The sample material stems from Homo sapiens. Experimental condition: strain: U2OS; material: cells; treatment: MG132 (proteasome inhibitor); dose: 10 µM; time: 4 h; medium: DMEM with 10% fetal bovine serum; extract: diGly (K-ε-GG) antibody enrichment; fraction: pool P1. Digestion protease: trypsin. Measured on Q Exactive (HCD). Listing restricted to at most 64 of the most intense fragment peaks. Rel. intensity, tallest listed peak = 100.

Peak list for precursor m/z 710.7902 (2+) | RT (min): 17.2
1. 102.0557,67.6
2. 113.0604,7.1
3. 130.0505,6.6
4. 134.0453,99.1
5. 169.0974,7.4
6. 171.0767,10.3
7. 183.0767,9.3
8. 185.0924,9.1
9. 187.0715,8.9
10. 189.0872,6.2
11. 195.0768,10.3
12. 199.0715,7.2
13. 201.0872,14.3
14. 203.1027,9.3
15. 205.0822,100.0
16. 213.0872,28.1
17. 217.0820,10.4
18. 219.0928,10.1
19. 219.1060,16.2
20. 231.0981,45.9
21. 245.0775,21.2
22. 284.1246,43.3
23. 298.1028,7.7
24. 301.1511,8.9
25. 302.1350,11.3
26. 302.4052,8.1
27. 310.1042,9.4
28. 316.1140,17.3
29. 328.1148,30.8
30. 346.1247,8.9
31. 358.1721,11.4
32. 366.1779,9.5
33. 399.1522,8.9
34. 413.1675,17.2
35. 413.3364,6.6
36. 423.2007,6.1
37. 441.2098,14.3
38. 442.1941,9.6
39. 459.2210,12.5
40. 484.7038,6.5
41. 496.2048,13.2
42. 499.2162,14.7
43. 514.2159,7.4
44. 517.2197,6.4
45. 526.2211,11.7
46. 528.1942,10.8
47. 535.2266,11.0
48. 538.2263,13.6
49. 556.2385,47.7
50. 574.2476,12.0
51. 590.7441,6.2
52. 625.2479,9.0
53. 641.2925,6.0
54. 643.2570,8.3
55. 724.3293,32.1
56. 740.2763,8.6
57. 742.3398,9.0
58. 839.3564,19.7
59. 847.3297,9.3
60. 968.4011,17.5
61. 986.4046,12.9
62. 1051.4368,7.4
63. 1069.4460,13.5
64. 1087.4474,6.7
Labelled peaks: y1 +D at 134.0453 | y2 +A at 205.0822 | y8 at 847.3297 | b2 +ES at 217.0820 | b3 +K[+114.0429] at 459.2210 | b4 +D at 574.2476 | b6 +PA at 742.3398 | b8 +DE at 986.4046 | b9 +T at 1087.4474 | y2-18 at 187.0715 | y3-18 at 316.1140 | b2-18 at 199.0715 | b3-18 at 441.2098 | b3-17 at 442.1941 | b4-18 at 556.2385 | b6-18 at 724.3293 | b7-18 at 839.3564 | b8-18 at 968.4011 | b8-18^2 at 484.7038 | b9-18 at 1069.4460 | b9-18^2 at 535.2266 | a1 at 102.0557 | a2 at 189.0872 | int PA at 169.0974 | int EA-18 at 183.0767 | int DP-28 at 185.0924 | int EA at 201.0872 | int ET-28 at 203.1027 | int DP at 213.0872 | int ET at 231.0981 | int DE at 245.0775 | int DPA at 284.1246 | int TEA at 302.1350 | int DET-18 at 328.1148 | int DET at 346.1247 | int K[+114.0429]D at 358.1721 | int DPAD at 399.1522 | int PADE at 413.1675 | int PADET at 514.2159 | int PADETE at 643.2570
Plausible peptides:
1. ESK[+114.0429]DPADETEAD, 0.99
Elemental formula: C55H85N15O29
Precursor error: +1.5 ppm
Intensity explained: 79%
Backbone bonds with an ion: 8 of 11
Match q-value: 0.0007
From protein: Stathmin (STMN1, P16949)
Taxon: Homo sapiens